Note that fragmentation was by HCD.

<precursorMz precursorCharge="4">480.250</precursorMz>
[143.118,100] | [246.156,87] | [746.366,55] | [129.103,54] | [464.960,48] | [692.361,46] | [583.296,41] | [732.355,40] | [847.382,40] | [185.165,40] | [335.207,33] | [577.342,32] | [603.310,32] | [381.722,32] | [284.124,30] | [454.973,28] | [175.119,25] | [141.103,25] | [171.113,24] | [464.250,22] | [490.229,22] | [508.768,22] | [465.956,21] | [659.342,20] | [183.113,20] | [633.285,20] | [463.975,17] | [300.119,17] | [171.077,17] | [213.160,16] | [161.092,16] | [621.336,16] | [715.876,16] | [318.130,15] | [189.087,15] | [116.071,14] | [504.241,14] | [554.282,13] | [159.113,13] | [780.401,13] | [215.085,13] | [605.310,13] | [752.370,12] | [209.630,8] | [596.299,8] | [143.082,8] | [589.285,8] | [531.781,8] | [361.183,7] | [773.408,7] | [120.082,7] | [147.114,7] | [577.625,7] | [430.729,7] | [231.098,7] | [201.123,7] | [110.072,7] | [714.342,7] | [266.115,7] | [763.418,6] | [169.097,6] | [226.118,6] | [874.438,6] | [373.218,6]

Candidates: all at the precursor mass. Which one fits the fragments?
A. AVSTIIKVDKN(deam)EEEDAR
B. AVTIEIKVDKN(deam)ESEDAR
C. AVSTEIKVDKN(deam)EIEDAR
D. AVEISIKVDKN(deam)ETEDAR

Choose C, AVSTEIKVDKN(deam)EIEDAR.

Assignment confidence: confident, 99%
Fragment ions: 143.118 -> a2, 171.113 -> b2, 175.119 -> y1, 246.156 -> y2, 300.119 -> int STE-H2O, 318.130 -> int STE, 361.183 -> y3, 490.229 -> y4, 554.282 -> y14^3, 583.296 -> y15^3, 603.310 -> y5, 659.342 -> y11^2, 714.342 -> y6-H2O, 715.876 -> y12^2, 732.355 -> y6, 780.401 -> y13^2, 847.382 -> y7, 874.438 -> y15^2